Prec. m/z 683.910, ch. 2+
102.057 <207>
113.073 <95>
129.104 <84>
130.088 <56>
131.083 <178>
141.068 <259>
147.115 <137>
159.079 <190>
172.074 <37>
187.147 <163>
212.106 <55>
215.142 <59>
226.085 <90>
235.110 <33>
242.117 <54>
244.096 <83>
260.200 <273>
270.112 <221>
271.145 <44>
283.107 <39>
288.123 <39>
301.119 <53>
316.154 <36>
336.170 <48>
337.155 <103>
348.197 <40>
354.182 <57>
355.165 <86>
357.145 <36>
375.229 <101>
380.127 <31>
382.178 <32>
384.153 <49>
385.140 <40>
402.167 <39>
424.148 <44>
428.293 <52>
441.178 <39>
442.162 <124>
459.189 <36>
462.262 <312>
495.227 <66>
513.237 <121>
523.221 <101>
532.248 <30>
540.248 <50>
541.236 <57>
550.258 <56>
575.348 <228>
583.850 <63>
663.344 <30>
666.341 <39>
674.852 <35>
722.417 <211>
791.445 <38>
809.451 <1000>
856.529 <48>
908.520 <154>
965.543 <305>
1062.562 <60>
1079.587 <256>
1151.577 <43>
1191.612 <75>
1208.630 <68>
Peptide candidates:
1) LSPNVTDIVPIAK (fairly high, 90%)
Modifications: none
Formula: C62H107N15O19
Share of listed intensity explained: 5%
Cleavages seen: 4 of 12
Marked peaks:
- y(1), 147.12
- y(4), 428.29
- y(8), 856.53
- y(11) 2+, 583.85
- y(1)-NH3, 130.09

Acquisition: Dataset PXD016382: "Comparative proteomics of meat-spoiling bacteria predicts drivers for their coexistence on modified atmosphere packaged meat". Sample details: material: bacterial cells; medium: meat simulation medium; time: exponential growth phase. The sample was digested using trypsin. Instrument = Q Exactive HF-X; fragmentation = HCD.